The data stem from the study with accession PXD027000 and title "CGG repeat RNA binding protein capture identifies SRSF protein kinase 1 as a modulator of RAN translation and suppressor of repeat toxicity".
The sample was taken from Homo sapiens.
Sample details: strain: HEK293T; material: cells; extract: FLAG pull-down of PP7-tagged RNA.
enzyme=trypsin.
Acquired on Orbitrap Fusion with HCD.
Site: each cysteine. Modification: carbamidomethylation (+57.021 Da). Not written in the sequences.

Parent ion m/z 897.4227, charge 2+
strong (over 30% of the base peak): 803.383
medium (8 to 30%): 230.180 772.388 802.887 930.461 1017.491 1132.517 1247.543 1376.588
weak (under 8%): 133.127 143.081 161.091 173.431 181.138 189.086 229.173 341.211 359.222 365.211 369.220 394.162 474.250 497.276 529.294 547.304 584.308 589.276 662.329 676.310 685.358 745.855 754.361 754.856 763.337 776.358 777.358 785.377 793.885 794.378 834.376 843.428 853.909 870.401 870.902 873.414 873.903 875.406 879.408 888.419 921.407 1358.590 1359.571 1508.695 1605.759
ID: STPK(+4)EDDSSASTSQSTR(+6)
Assignment confidence: 99%
Modifications: a SILAC label on K4 and a heavy SILAC label on R17
Chemical formula: C62[13C]6H110[2H]4N22O34
Calculated monoisotopic mass: 1792.8320 Da
Backbone bonds with an ion: 15 of 16
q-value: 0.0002
Organism: Homo sapiens
Measured neutral mass: 1792.831 Da
Order not fixed by the main ion series: S15-T16
Annotated peaks:
* 161.091 = a2
* 181.138 = y1
* 189.086 = b2
* 230.180 = internal PK(+4)
* 341.211 = internal PK(+4)E-H2O
* 359.222 = internal PK(+4)E
* 369.220 = y3
* 474.250 = internal PK(+4)ED
* 497.276 = y4
* 529.294 = b5-H2O
* 547.304 = b5
* 584.308 = y5
* 589.276 = internal PK(+4)EDD
* 662.329 = b6
* 676.310 = internal PK(+4)EDDS
* 685.358 = y6
* 745.855 = y14-H2O++
* 754.856 = y14++
* 772.388 = y7
* 777.358 = b7
* 794.378 = y15-H2O++
* 803.383 = y15++
* 843.428 = y8
* 853.909 = y16++
* 888.419 = prec-H2O++
* 930.461 = y9
* 1017.491 = y10
* 1132.517 = y11
* 1247.543 = y12
* 1358.590 = y13-H2O
* 1359.571 = y13-NH3
* 1376.588 = y13
* 1508.695 = y14
* 1605.759 = y15